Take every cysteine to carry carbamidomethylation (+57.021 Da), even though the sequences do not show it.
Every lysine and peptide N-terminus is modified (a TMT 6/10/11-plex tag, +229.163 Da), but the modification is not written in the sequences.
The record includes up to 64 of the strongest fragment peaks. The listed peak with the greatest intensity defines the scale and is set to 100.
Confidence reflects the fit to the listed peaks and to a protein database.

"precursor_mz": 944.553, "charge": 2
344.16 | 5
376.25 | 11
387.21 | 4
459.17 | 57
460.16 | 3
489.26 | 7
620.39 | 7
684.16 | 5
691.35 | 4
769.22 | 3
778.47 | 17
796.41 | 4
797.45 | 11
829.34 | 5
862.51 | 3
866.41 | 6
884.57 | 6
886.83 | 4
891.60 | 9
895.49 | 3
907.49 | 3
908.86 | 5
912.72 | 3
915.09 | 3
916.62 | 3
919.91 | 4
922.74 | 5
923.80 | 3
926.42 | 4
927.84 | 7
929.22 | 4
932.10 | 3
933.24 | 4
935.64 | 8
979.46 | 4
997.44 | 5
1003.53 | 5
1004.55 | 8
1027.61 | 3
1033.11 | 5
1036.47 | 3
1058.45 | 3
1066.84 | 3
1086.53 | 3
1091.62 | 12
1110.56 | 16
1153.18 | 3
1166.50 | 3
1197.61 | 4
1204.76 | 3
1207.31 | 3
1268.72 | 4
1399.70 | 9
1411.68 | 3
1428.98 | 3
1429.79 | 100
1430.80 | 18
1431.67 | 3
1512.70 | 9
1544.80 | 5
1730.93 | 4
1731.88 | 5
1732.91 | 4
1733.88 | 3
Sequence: NDPQLSLISAMIK
Probability: 99%
PTMs: only the fixed ones; Formula: C78[13C]8H148N18[15N]2O24S; Calculated monoisotopic mass: 1887.0905 Da; Bond coverage: 11 of 12; Organism: Homo sapiens; Observed mass: 1887.091 Da
Fragment annotation:
mz,ion
376.25,y(1)
489.26,y(2)
620.39,y(3)
691.35,y(4)
778.47,y(5)
891.60,y(6)
1004.55,y(7)
1091.62,y(8)
1204.76,y(9)
1429.79,y(11)
1544.80,y(12)
344.16,b(1)
459.17,b(2)
684.16,b(4)
797.45,b(5)
884.57,b(6)
997.44,b(7)
1110.56,b(8)
1197.61,b(9)
1268.72,b(10)
1399.70,b(11)
1512.70,b(12)
866.41,b(6)-18
979.46,b(7)-18
935.64,prec-18^2
460.16,b(2) isotope
1430.80,y(11) isotope

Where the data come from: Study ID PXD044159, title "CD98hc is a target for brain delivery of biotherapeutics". The analysed material came from Homo sapiens. The digest was prepared with trypsin. Peptides were fragmented with CID and the spectra were recorded on Orbitrap Fusion. Low-resolution MS/MS; allow 0.5 m/z on fragment masses.